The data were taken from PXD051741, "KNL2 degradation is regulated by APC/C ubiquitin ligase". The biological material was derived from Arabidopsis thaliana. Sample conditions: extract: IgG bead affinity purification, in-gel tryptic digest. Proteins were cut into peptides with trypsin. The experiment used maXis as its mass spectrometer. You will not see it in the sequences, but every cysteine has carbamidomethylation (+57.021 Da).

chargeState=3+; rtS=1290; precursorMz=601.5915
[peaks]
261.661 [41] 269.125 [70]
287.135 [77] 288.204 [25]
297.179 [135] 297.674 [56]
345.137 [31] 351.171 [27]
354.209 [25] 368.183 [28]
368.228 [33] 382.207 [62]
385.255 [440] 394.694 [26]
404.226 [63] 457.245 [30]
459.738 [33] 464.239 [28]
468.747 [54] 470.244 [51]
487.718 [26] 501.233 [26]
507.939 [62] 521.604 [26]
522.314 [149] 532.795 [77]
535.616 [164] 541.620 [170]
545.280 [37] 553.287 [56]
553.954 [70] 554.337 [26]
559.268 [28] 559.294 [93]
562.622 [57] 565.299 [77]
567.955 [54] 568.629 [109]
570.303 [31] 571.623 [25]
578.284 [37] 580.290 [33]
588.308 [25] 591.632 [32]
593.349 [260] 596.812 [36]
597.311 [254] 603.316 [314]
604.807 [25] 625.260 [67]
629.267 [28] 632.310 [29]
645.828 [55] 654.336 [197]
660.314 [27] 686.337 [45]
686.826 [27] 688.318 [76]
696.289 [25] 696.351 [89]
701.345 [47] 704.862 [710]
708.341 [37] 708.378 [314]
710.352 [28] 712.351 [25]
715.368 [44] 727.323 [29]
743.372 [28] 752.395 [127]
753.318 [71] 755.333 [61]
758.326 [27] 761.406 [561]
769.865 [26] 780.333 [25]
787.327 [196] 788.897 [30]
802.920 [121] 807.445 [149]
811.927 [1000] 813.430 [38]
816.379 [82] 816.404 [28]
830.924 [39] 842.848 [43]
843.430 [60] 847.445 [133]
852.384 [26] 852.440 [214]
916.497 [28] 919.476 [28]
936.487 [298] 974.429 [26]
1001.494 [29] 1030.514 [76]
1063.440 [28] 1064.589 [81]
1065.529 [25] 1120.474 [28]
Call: TQGCVHGFYGASSM(ox)ER
Estimated confidence: probable
Modified residues: oxidation on M14; Elemental formula: C74H111N23O26S2; Calculated monoisotopic mass: 1801.7512 Da; Error: +0.8 ppm; Explained intensity: 8%; Bonds covered: 8 of 15; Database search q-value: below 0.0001; Order not fixed by the main ion series: T1-Q2, C4-V5, F8-Y9, S12-R16
Assignments: y14^2+ (787.327); b3 (287.135); y7 (753.318); b3-H2O (269.125); y5 (625.260); y14-CH4SO^2+ (755.333); y15-NH3^2+ (842.848); y10 (1120.474); y11^2+ (629.267); y9 (1063.440); y8-CH4SO (852.384); y6 (696.289)